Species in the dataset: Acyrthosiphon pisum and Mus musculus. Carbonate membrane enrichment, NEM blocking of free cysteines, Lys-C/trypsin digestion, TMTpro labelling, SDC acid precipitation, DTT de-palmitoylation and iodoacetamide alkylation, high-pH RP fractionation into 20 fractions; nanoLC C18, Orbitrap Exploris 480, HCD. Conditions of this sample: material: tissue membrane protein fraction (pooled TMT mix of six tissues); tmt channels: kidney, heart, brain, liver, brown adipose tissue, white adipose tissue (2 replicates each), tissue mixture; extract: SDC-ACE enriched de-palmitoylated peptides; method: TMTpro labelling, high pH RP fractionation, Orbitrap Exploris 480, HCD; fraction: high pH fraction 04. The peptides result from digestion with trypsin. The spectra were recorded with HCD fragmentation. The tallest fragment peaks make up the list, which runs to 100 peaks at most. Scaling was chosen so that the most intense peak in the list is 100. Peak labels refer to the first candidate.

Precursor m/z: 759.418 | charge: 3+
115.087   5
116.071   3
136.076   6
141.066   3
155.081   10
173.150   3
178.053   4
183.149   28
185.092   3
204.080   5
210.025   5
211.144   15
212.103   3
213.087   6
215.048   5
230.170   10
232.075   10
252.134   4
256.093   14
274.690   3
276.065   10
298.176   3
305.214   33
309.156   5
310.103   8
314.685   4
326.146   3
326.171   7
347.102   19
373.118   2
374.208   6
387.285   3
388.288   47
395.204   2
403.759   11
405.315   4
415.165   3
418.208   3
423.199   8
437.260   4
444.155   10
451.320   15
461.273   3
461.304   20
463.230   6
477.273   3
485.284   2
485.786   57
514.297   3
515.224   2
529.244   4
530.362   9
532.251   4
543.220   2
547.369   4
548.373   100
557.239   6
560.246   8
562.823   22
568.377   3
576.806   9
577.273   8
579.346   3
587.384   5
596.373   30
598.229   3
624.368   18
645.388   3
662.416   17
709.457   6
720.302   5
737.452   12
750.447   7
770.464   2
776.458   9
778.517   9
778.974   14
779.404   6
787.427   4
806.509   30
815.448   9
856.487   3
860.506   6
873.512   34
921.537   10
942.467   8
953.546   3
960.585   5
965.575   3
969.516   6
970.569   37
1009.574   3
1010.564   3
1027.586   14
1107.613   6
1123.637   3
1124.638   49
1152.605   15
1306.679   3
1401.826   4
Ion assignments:
mz,ion
451.320,y1
548.373,y2
274.690,y2^2+
662.416,y3
776.458,y4
873.512,y5
437.260,y5^2+
970.569,y6
485.786,y6^2+
1027.586,y7
514.297,y7^2+
1124.638,y8
562.823,y8^2+
778.974,y9^2+
860.506,y10^2+
965.575,y12^2+
232.075,b2
347.102,b3
444.155,b4
557.239,b5
720.302,b6
1152.605,b7
576.806,b7^2+
1306.679,b9
530.362,y2-H2O
645.388,y3-NH3
856.487,y5-NH3
953.546,y6-NH3
477.273,y6-NH3^2+
1010.564,y7-NH3
1107.613,y8-NH3
770.464,y9-NH3^2+
204.080,a2
529.244,a5
155.081,internal-PG
183.149,internal-PI-CO
185.092,internal-DP-CO
211.144,internal-PI
212.103,internal-PN
213.087,internal-DP
252.134,internal-PGP
276.065,internal-C[Carbamidomethyl]D
309.156,internal-PPN
326.146,internal-PNN
326.171,internal-DPI
373.118,internal-C[Carbamidomethyl]DP
374.208,internal-PIY
423.199,internal-PPNN
463.230,internal-PGPPN
568.377,internal-YK[TMTpro]-CO
577.273,internal-PGPPNN
587.384,internal-K[TMTpro]PG
596.373,internal-YK[TMTpro]
709.457,internal-IYK[TMTpro]
750.447,internal-YK[TMTpro]PG
806.509,internal-PIYK[TMTpro]
960.585,internal-PIYK[TMTpro]PG
136.076,imm(Y)
305.214,cleaved tag
Ranking:
  AC[Carbamidomethyl]DPIYK[TMTpro]PGPPNNPK[TMTpro]	0.99
PTMs: carbamidomethylation on C2, a TMTpro tag on K7 and a TMTpro tag on K15 | Theoretical neutral mass: 2275.2280 Da | Share of listed intensity explained: 73% | Bonds covered: 13 of 14 | Observed mass: 2275.232 Da | Residues the ladder does not order: A1-C2